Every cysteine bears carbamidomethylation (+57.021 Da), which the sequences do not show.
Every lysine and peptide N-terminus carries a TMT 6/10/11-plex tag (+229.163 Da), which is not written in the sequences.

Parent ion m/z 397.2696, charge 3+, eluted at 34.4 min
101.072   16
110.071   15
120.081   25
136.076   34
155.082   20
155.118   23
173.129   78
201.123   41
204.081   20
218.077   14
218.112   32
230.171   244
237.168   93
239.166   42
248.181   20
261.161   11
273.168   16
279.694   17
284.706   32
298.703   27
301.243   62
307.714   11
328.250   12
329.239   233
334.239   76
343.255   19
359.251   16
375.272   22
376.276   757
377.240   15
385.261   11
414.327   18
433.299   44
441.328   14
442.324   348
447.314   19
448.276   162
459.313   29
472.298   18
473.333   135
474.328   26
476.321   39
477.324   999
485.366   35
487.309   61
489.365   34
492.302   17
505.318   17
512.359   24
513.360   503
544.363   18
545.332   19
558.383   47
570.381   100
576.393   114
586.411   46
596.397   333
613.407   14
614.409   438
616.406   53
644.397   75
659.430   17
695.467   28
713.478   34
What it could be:
1) VLATVTK	almost certain, 98%
Modifications: only the fixed ones
Formula: C49[13C]8H102N10[15N]2O14
Monoisotopic mass: 1188.7848 Da
Bonds covered: 6 of 6
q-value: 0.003
Precursor neutral mass: 1188.787 Da
Peak labels: y1 (376.276), y2 (477.324), y2^2 (239.166), y3 (576.393), b1 (329.239), b2 (442.324), b3 (513.360), b4 (614.409), b5 (713.478), y1-NH3 (359.251), y2-H2O (459.313), y3-H2O (558.383), y3-H2O^2 (279.694), y4-H2O (659.430), b4-H2O (596.397), b5-H2O (695.467), a1 (301.243), a2 (414.327), a3 (485.366), a4 (586.411), internal TV-CO (173.129), internal TV (201.123), whole tag (230.171)

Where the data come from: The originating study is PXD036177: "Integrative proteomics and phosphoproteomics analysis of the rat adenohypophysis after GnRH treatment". The sample was taken from Rattus norvegicus. Sample details: material: adenohypophysis; multiplexed conditions: negative control and GnRH (gonadorelin) treated. Peptides were generated by digestion with trypsin. Instrument and fragmentation method: Q Exactive HF, HCD.